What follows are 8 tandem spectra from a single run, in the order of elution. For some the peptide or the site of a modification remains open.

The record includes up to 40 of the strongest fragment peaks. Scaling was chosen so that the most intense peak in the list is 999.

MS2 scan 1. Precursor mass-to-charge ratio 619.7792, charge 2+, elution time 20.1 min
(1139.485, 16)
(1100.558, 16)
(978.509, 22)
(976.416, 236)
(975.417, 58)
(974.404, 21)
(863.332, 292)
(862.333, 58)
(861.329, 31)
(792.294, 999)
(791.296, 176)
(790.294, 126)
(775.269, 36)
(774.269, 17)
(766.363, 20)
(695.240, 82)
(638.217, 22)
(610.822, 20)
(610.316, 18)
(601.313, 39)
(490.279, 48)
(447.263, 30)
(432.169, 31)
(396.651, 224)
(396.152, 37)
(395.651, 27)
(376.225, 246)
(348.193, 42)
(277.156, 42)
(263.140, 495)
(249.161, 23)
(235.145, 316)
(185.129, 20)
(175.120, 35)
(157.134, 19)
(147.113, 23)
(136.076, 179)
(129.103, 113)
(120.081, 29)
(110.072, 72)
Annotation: {"638.22": "y6", "695.24": "y7 +G", "792.29": "y8 +P", "396.65": "y8²⁺", "863.33": "y9 +A", "432.17": "y9²⁺", "976.42": "y10 +L", "1139.49": "y11 +Y", "263.14": "b2 +VY", "376.23": "b3 +L", "447.26": "b4 +A", "775.27": "y8-NH3", "791.30": "b8-H2O", "235.15": "a2", "157.13": "LA-CO internal", "185.13": "LA internal", "249.16": "YL-CO internal", "277.16": "YL internal", "348.19": "YLA internal", "136.08": "imm(Y)"}
Putative IDs:
1) VYLAPGGUSGPR[Methyl] (prob. 40%)

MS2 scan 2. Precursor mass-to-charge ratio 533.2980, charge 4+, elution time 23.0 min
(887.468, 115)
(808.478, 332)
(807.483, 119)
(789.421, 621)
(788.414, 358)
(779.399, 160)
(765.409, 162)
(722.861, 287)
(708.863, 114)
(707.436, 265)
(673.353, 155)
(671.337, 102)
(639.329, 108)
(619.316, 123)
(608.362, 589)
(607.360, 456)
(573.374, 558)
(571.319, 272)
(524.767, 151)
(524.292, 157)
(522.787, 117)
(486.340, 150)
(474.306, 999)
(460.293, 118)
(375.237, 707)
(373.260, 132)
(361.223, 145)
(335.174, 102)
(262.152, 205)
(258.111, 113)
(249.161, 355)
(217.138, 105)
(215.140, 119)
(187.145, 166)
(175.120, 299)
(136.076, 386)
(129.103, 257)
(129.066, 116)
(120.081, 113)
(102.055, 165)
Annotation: {"175.12": "y1 +R", "262.15": "y2 +S", "375.24": "y3 +I", "474.31": "y4 +V", "573.37": "y5 +V", "215.14": "b2 +IT", "887.47": "b7", "722.86": "b13²⁺", "779.40": "b14²⁺ +I", "187.15": "a2", "102.06": "imm(E)"}
Putative IDs:
1) ITNW[Oxidation]KEVGGKDEAIVVISR (prob. 35%)

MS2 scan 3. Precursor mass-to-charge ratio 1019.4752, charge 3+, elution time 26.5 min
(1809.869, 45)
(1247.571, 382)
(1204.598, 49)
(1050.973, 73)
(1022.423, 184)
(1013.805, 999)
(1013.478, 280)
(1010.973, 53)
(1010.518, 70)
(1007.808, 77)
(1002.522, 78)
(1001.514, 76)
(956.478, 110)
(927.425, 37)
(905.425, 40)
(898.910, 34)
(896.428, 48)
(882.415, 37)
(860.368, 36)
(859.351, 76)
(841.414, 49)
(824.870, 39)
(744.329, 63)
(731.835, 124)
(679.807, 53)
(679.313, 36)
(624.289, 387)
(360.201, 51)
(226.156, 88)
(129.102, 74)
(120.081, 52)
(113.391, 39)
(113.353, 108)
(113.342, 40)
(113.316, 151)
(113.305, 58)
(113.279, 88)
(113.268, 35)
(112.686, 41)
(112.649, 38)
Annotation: {"360.20": "y3 +QGR", "744.33": "y7", "859.35": "y8 +D", "1022.42": "y9 +Y", "1247.57": "y11 +PK", "624.29": "y11²⁺", "731.84": "y13²⁺ +SQ", "824.87": "y15²⁺ +GE", "1050.97": "y19²⁺", "956.48": "b9", "1204.60": "b11 +TF", "1809.87": "b17", "905.43": "b17²⁺", "679.31": "y12-H2O²⁺", "679.81": "y12-NH3²⁺", "896.43": "b17-H2O²⁺", "1013.48": "prec-H2O³⁺", "1013.81": "prec-NH3³⁺", "226.16": "PK internal", "120.08": "imm(F)"}
Putative IDs:
1) QGVEASRLDTFGFGESQPKYDN[Ammonia-loss]GTEQGR (prob. 35%)

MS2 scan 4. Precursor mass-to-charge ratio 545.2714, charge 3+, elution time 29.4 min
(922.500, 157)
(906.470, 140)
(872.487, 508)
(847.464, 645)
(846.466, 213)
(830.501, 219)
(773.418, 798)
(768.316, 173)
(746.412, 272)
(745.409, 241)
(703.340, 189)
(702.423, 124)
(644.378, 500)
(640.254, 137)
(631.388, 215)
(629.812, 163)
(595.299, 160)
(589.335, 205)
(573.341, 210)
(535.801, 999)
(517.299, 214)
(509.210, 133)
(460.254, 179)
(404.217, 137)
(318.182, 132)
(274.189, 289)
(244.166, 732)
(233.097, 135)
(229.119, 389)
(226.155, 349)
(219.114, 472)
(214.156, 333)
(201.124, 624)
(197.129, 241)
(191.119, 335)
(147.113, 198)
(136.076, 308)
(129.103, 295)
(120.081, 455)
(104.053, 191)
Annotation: {"589.34": "y5", "702.42": "y6 +L", "922.50": "y8 +GY", "509.21": "b5", "640.25": "b6 +M", "768.32": "b8 +AG", "847.46": "y7-H2O", "104.05": "imm(M)", "136.08": "imm(Y)"}
Putative IDs:
1) HEAGNMAGYLLDVSR as its M+1 isotope (prob. 80%)

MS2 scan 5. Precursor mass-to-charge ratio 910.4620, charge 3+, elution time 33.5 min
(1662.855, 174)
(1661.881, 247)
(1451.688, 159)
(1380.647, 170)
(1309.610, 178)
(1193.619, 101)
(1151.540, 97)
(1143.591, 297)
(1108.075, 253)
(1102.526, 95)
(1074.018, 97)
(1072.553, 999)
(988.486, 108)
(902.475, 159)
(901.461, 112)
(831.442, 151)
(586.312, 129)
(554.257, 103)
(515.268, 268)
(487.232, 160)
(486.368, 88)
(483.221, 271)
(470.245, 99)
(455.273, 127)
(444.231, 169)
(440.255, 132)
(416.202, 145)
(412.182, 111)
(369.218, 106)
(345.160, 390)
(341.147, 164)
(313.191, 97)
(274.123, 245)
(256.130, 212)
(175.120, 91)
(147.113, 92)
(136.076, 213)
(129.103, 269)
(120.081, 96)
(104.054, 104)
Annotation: {"147.11": "y1 +K", "486.37": "y4 +IIL", "1661.88": "y14", "831.44": "y14²⁺", "902.48": "y16²⁺ +AA", "988.49": "y18²⁺ +GD", "1072.55": "y20²⁺ +PA", "1108.08": "y21²⁺ +A", "1143.59": "y22²⁺ +A", "274.12": "b3 +AAM", "345.16": "b4 +A", "444.23": "b5 +V", "515.27": "b6 +A", "586.31": "b7 +A", "129.10": "y1-H2O", "313.19": "AVAA internal", "341.15": "PAGD internal", "483.22": "PAGDAA internal", "104.05": "imm(M)", "120.08": "imm(F)"}
Putative IDs:
1) AAMAVAAPAGDAAPAEEEKTEFDIILK (prob. 90%)
Chemical formula: C120H193N29O41S
Precursor error: +0.4 ppm
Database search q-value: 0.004
Protein: Large ribosomal subunit protein bL12 (rplL, Q727C8)

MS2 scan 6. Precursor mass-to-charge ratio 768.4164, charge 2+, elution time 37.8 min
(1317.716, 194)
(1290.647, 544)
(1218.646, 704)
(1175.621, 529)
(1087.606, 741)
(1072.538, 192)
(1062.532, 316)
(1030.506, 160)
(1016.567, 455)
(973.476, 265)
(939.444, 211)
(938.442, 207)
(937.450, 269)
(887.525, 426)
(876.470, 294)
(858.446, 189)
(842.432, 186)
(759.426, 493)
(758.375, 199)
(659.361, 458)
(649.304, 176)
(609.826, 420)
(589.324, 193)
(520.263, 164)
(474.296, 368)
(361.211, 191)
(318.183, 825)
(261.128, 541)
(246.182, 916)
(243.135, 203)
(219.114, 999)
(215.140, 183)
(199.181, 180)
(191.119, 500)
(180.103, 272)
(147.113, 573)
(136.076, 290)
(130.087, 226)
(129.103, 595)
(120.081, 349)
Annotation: {"147.11": "y1 +K", "246.18": "y2 +V", "361.21": "y3 +D", "474.30": "y4 +I", "589.32": "y5 +D", "759.43": "y7 +VA", "887.53": "y8 +K", "1016.57": "y9 +E", "1087.61": "y10 +A", "1218.65": "y11 +M", "609.83": "y11²⁺", "1317.72": "y12 +V", "659.36": "y12²⁺", "219.11": "b2 +AF", "318.18": "b3 +V", "520.26": "b5 +MA", "649.30": "b6 +E", "876.47": "b8 +KV", "1062.53": "b10 +AD", "1175.62": "b11 +I", "1290.65": "b12 +D", "129.10": "y1-H2O", "130.09": "y1-NH3", "191.12": "a2", "120.08": "imm(F)"}
Putative IDs:
1) AFVMAEKVADIDVK (prob. 99%)
Chemical formula: C69H114N16O21S
Precursor error: +7.6 ppm
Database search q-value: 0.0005
Protein: F420-dependent methylenetetrahydromethanopterin dehydrogenase (mtd, Q6M099)

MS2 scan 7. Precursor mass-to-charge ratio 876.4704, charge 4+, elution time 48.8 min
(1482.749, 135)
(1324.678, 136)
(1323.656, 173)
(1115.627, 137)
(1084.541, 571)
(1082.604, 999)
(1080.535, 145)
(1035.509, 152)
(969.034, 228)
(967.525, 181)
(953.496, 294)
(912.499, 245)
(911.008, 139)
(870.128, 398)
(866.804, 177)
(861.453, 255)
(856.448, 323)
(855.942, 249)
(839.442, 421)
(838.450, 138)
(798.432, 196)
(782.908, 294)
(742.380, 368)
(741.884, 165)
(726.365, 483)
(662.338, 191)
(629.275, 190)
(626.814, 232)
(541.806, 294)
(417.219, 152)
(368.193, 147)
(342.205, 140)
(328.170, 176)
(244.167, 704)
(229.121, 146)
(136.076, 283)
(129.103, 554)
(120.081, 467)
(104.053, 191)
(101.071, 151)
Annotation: {"244.17": "y2 +PK", "1082.60": "y10", "541.81": "y10²⁺", "1482.75": "y14", "741.88": "y14²⁺", "798.43": "y15²⁺ +L", "855.94": "y16²⁺ +D", "912.50": "y17²⁺ +L", "969.03": "y18²⁺ +L", "417.22": "b4", "838.45": "b8", "953.50": "b9 +D", "1084.54": "b10 +M", "626.81": "b12²⁺ +PA", "1323.66": "b13 +A", "662.34": "b13²⁺", "726.37": "b14²⁺ +Q", "782.91": "b15²⁺ +L", "839.44": "b16²⁺ +L", "129.10": "y1-H2O", "967.53": "y9-H2O", "328.17": "b3-H2O", "229.12": "LD internal", "342.21": "LLD internal", "368.19": "PAAQ internal", "101.07": "imm(Q)", "104.05": "imm(M)", "136.08": "imm(Y)", "742.38": "y14²⁺ 13C", "856.45": "y16²⁺ 13C"}
Putative IDs:
1) MTIAPRPADMPAAQLLLDLGDDLPGTAHIYVPK as its M+2 isotope (prob. 90%)
Chemical formula: C157H254N40O46S2
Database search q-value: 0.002
Protein: Response regulator (DVU_2580, Q728M3)

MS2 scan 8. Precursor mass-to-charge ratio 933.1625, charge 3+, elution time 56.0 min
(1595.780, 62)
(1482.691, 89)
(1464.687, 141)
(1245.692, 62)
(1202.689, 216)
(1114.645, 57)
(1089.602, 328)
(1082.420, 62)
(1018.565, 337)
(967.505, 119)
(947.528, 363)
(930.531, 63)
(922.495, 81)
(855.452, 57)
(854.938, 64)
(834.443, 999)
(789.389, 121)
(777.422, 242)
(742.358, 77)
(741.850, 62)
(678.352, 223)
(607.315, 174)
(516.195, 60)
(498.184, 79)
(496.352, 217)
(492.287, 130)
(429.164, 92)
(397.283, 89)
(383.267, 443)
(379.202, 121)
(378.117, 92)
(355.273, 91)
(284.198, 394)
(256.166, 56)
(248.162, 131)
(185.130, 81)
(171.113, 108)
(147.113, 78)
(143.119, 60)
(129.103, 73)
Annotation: {"147.11": "y1 +K", "248.16": "y2 +T", "379.20": "y3 +M", "492.29": "y4 +L", "607.32": "y5 +D", "678.35": "y6 +A", "777.42": "y7 +V", "834.44": "y8 +G", "947.53": "y9 +I", "1018.57": "y10 +A", "1089.60": "y11 +A", "1202.69": "y12 +I", "171.11": "b2 +AV", "284.20": "b3 +L", "383.27": "b4 +V", "496.35": "b5 +L", "967.51": "b9", "1482.69": "b14", "741.85": "b14²⁺", "1595.78": "b15 +I", "854.94": "b16²⁺ +I", "129.10": "y1-H2O", "1464.69": "b14-H2O", "789.39": "b15-H2O²⁺", "143.12": "a2", "355.27": "a4", "185.13": "IA internal", "256.17": "IAA internal", "429.16": "PDTD internal", "516.20": "PDTDS internal", "742.36": "b14²⁺ 13C"}
Putative IDs:
1) AVLVLGH[Oxidation]M[Oxidation]NPDTDSIIAAIGVADLMTK (prob. 70%)

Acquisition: The study covers Nitratidesulfovibrio vulgaris str. Hildenborough and Methanococcus maripaludis S2. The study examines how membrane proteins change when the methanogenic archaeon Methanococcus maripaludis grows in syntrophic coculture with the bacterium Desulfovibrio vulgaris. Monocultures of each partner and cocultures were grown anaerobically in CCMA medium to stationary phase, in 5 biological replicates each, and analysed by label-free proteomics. Sample conditions: material: whole cells; medium: CCMA medium, anaerobic, 37 °C; time: stationary phase. Protein cleavage by trypsin. Precursors were fragmented using HCD; instrument: Orbitrap Exploris 480.